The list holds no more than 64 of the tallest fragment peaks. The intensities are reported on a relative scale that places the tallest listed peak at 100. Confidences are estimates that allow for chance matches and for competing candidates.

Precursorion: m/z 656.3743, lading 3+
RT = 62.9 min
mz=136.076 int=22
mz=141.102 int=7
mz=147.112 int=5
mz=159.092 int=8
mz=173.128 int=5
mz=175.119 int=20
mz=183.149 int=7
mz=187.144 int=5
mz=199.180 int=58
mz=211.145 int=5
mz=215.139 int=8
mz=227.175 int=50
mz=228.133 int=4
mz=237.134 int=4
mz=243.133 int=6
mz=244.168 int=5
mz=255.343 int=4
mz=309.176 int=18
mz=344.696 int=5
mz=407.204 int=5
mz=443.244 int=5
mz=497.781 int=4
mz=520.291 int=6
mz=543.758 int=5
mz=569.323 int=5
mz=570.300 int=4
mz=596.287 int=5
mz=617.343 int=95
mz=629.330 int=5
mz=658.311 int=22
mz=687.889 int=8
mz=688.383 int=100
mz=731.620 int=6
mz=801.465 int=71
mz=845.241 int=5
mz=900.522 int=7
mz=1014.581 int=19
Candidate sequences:
1. LLIEQNK(+114.04)NVIAPLMTR 99%
PTMs: a diglycine remnant of ubiquitin on K7
Calculated monoisotopic mass: 1966.1034 Da
Explained intensity: 77%
Residues the ladder does not order: I3-K7, N8-V9, M14-T15
Labelled peaks:
m/z 175.119: y(1)
m/z 183.149: int. PL-CO
m/z 199.180: a(2)
m/z 211.145: int. PL
m/z 215.139: int. IE-CO
m/z 227.175: b(2)
m/z 243.133: int. IE
m/z 309.176: y(5)++
m/z 344.696: y(6)++
m/z 407.204: y(3)
m/z 520.291: y(4)
m/z 570.300: int. NK(+114.04)NV
m/z 617.343: y(5)
m/z 688.383: y(6)
m/z 801.465: y(7)
m/z 1014.581: y(9)

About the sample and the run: This one is from Mus musculus. Recorded for this sample: material: macrophages; treatment: interleukin-4; extract: K-ε-GG ubiquitin remnant peptide enrichment. Digestion was done with trypsin. Instrument: Q Exactive; fragmentation: HCD.